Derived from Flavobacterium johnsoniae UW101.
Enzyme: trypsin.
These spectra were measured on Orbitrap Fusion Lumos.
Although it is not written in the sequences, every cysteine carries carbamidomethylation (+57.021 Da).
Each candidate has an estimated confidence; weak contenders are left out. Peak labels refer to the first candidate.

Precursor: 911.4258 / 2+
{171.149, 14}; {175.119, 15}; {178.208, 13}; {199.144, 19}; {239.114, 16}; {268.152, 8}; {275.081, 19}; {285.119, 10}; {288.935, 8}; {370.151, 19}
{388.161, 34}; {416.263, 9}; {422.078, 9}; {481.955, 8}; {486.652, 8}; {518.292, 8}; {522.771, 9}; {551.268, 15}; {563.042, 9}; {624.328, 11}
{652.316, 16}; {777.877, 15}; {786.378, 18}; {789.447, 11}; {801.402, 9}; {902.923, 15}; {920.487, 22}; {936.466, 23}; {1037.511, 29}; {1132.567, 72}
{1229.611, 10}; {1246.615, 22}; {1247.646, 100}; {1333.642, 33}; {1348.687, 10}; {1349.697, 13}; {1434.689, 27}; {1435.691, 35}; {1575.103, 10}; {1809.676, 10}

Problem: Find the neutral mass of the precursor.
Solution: Evaluating 2 × (m/z − 1.00728) gives 1820.837 Da.

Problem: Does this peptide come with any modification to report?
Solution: No, there is none to report.

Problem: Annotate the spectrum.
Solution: y1 +R at 175.119, y4 +TLE at 518.292, y7 +SAL at 789.447, y8 +M at 920.487, y10 +PD at 1132.567, y11 +N at 1246.615, y12 +S at 1333.642, y13 +T at 1434.689, y14^2 +H at 786.378, b3 +SYH at 388.161, b3-18 at 370.151, int(HT) at 239.114, y13 iso1 at 1435.691

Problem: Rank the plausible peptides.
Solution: SYHTSNPDMSALTLER - very strong, 99%
Another precursor seems to contribute: VVNCTPLTGNITSTTDK (2+), giving b2 at 199.144, y5 at 551.268, y6 at 652.316, y9 at 936.466, y10 at 1037.511, y12 at 1247.646, y13 at 1348.687